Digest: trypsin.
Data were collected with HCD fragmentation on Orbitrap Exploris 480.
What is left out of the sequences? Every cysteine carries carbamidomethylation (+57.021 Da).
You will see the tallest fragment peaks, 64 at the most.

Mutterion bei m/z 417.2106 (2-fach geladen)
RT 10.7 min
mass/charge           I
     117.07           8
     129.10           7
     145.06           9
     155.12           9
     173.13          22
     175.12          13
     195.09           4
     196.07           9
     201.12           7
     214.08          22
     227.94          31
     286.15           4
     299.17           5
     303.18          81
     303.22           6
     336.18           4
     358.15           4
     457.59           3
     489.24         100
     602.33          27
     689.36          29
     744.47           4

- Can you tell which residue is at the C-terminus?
  Arginine, written R.

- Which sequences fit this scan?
  GSSLADQR - 0.99

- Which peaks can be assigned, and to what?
  489.24,y4
303.18,y2
689.36,y6
602.33,y5
173.13,SL-28 internal
214.08,b3-18
175.12,y1
145.06,b2
117.07,a2
201.12,SL internal
286.15,y2-17
336.18,y6-18^2+